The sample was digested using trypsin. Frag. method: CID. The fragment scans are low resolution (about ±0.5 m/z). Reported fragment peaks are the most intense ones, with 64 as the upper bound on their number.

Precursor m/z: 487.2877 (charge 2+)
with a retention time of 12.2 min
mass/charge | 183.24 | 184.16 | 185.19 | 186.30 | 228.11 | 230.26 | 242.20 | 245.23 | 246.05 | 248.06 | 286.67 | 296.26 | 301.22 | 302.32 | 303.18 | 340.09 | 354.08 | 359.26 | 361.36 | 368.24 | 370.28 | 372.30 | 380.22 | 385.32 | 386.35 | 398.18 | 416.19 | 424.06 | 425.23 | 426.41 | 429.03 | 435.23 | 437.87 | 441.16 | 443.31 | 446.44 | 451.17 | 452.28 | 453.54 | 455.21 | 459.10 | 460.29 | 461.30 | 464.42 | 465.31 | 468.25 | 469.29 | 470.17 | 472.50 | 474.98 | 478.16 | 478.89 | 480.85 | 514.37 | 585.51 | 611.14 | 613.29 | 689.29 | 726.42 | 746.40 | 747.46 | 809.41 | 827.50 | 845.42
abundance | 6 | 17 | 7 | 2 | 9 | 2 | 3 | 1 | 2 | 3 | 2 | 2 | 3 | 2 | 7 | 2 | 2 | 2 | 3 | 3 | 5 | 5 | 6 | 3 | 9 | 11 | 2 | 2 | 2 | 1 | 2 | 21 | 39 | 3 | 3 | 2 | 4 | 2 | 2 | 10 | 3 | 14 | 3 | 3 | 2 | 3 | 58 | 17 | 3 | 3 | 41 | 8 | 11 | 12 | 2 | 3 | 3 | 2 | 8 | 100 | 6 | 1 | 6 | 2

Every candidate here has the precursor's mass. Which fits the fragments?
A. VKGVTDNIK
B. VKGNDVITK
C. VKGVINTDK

B - VKGNDVITK. Match counts for b and y ions: 6 for A, 12 for B and 6 for C.

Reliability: firm, 99%
Fragment ions: y2 = 248.06, y3 = 361.36, y4 = 460.29, y6 = 689.29, y7 = 746.40, y8^2+ = 437.87, b2 = 228.11, b5 = 514.37, b6 = 613.29, b7 = 726.42, b8 = 827.50, y4-17 = 443.31, parent-18^2+ = 478.16, y4 isotope = 461.30, y7 isotope = 747.46